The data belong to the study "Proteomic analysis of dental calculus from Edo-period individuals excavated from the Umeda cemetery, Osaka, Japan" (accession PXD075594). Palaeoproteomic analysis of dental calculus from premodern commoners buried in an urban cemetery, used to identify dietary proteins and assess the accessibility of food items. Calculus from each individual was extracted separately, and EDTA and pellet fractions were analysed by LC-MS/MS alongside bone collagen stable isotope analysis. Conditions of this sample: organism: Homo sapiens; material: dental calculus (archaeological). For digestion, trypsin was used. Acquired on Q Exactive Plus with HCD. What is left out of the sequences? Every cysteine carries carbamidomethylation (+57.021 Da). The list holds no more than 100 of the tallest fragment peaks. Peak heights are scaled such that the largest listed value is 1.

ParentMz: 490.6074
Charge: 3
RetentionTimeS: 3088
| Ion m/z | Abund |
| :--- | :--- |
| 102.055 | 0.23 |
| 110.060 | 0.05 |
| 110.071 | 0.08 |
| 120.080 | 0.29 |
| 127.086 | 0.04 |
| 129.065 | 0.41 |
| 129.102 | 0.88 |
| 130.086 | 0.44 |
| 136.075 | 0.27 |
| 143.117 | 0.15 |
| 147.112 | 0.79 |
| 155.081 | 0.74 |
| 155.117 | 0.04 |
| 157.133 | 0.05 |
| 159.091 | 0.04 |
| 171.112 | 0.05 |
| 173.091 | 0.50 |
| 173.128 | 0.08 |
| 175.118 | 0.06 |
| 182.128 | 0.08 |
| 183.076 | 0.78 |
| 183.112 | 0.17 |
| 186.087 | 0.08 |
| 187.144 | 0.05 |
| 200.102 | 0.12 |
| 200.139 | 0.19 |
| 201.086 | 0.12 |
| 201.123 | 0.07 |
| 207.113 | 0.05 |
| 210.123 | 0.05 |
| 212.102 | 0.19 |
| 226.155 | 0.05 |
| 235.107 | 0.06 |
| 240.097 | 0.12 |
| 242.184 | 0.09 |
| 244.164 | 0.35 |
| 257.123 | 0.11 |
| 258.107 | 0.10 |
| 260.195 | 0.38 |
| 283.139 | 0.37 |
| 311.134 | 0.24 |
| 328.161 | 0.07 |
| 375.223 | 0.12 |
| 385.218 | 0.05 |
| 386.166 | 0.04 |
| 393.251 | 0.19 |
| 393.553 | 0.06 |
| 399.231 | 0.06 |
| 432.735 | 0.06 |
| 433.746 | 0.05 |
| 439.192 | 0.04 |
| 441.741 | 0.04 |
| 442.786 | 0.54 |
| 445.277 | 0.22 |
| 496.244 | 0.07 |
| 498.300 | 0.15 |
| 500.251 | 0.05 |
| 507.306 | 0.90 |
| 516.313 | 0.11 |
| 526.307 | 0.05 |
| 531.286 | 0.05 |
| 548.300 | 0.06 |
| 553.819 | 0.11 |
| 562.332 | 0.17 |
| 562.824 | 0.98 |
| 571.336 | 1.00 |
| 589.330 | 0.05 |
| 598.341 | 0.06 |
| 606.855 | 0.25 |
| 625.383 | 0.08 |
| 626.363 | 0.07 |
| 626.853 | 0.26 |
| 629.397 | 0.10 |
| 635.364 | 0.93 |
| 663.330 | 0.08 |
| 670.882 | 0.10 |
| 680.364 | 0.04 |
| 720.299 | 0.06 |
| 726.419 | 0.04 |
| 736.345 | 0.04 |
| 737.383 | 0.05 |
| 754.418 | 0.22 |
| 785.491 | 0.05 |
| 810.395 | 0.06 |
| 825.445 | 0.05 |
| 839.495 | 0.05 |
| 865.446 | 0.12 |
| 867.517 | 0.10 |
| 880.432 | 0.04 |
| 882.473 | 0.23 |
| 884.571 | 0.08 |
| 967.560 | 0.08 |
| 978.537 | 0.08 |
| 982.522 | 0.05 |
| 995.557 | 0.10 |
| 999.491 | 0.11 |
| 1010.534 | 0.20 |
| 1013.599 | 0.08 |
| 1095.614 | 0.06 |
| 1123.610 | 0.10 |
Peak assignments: 102.055 a1 | 129.065 int AG | 129.102 y1-18 | 130.086 y1-17 | 147.112 y1 | 173.091 a2 | 183.076 b2-18 | 186.087 int GQ | 200.102 int AQ | 201.086 b2 | 240.097 b3-18 | 242.184 y2-18 | 257.123 int GAQ | 258.107 b3 | 260.195 y2 | 311.134 b4-18 | 328.161 int AGAQ | 385.218 int EVR | 386.166 int GAQE | 393.251 y7^2 | 439.192 b5-18 | 442.786 y8^2 | 445.277 y4 | 498.300 y9-18^2 | 507.306 y9^2 | 516.313 y5 | 562.332 y10-18^2 | 562.824 y10-17^2 | 571.336 y10^2 | 598.341 y11-17^2 | 606.855 y11^2 | 626.363 y12-18^2 | 626.853 y12-17^2 | 629.397 y6 | 635.364 y12^2 | 670.882 y13^2 | 785.491 y7 | 884.571 y8 | 1013.599 y9
Best hit: EAGAQEVRLAGQLK (99%)
Mods: none; Calculated mass: 1468.7998 Da; Error: +0.4 ppm; Share of listed intensity explained: 65%; Neutral mass: 1468.800 Da; Order not shown by the fragments: G11-Q12